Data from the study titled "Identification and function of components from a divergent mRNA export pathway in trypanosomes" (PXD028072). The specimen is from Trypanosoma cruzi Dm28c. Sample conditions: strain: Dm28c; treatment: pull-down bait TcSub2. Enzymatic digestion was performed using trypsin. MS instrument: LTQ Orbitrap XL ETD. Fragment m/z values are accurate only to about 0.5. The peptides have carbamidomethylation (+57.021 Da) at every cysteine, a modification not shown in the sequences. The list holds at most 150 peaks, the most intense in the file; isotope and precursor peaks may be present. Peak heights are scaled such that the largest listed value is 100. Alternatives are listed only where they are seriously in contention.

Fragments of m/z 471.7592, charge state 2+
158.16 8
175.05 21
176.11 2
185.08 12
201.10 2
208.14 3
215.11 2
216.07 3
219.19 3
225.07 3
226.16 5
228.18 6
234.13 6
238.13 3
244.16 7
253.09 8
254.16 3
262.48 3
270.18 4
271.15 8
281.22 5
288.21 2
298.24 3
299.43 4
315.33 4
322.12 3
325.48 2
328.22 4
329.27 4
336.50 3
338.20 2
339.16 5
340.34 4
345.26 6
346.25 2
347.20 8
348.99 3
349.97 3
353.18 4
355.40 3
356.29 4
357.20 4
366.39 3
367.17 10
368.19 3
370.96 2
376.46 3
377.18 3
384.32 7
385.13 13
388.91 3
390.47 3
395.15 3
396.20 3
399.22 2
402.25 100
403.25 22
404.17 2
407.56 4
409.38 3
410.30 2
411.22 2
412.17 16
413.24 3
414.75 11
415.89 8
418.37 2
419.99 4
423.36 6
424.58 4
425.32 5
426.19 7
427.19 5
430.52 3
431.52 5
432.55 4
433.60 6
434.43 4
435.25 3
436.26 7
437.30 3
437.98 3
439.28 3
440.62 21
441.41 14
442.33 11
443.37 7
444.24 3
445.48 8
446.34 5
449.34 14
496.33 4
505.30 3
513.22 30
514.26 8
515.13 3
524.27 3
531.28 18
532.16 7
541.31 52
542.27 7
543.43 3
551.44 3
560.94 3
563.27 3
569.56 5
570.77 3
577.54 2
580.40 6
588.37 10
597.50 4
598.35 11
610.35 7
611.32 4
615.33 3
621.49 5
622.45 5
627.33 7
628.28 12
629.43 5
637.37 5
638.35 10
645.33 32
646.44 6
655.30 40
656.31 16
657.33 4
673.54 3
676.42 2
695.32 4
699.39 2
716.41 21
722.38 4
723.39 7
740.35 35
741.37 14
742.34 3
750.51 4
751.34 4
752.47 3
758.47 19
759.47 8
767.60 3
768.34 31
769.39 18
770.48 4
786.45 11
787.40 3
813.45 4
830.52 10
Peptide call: [Formyl]-RLNEGGLR
Match confidence: 90%
Modifications: formylation on the N-terminus; Calculated monoisotopic mass: 941.5043 Da; Share of listed intensity explained: 46%; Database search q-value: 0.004; Measured neutral mass: 941.504 Da
Fragment annotation:
158.16,y1-NH3
175.05,y1
185.08,b1
288.21,y2
298.24,b2
345.26,y3
395.15,b3-NH3
402.25,y4
403.25,y4 isotope
412.17,b3
413.24,b3 isotope
524.27,b4-NH3
531.28,y5
532.16,y5 isotope
541.31,b4
542.27,b4 isotope
598.35,b5
628.28,y6-NH3
629.43,y6-NH3 isotope
638.35,b6-NH3
645.33,y6
646.44,y6 isotope
655.30,b6
656.31,b6 isotope
740.35,a7 or y7-H2O
758.47,y7
759.47,y7 isotope
768.34,b7
769.39,b7 isotope